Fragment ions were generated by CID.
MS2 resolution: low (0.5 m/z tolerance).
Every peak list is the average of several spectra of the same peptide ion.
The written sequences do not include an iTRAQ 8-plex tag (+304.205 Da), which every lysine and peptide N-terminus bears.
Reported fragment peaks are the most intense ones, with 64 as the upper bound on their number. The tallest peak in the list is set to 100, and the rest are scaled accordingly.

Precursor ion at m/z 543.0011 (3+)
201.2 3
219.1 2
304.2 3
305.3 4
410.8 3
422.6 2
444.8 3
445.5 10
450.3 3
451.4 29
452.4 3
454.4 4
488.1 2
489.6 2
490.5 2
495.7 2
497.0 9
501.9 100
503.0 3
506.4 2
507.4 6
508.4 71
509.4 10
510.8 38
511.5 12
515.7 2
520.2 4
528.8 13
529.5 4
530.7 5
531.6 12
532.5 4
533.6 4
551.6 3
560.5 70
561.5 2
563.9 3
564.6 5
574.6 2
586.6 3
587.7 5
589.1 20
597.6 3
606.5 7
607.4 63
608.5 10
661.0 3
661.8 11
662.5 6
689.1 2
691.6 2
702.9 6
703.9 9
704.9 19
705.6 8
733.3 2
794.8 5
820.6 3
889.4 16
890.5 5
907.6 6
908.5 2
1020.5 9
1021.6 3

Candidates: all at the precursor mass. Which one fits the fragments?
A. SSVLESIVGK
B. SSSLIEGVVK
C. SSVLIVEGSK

Result: A, SSVLESIVGK.

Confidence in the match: 99%
Fragment ions:
mz,ion
410.8,b5 2+
445.5,b6-H2O 2+
451.4,y1
452.4,y1 isotope
454.4,b6 2+
501.9,b7-H2O 2+
508.4,y2
509.4,y2 isotope
510.8,b7 2+
560.5,b8 2+
589.1,b9 2+
607.4,y3
608.5,y3 isotope
691.6,b4
820.6,b5
907.6,b6
908.5,b6 isotope
1020.5,b7
1021.6,b7 isotope